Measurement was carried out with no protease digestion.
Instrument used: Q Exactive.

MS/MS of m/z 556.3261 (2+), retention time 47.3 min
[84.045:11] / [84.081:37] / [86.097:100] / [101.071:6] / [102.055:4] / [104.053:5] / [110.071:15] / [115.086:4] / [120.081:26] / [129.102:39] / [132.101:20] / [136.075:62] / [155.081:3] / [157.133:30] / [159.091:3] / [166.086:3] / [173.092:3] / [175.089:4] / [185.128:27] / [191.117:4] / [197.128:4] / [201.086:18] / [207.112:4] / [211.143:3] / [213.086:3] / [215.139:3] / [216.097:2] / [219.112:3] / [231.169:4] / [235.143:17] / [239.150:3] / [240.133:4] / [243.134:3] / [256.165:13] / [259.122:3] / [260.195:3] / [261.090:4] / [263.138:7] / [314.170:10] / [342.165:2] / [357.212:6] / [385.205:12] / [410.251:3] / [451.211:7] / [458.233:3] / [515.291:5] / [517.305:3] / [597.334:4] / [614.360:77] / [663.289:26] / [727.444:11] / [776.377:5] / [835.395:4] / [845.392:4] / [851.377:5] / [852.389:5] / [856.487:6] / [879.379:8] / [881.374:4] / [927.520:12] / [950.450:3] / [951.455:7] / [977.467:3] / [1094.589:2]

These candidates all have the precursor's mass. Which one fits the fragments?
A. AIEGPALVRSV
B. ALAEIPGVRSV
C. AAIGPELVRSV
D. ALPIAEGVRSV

Option B.

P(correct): 0.99
Labelled peaks: 86.097 [Imm-L/I], 614.360 [y6], 157.133 [a2], 185.128 [b2], 256.165 [b3], 385.205 [b4], 927.520 [y9], 84.045 [Imm-E-H2O], 727.444 [y7], 314.170 [int(LAE)], 357.212 [a4], 856.487 [y8], 597.334 [y6-NH3], 102.055 [Imm-E], 517.305 [y5], 410.251 [int(PGVR)]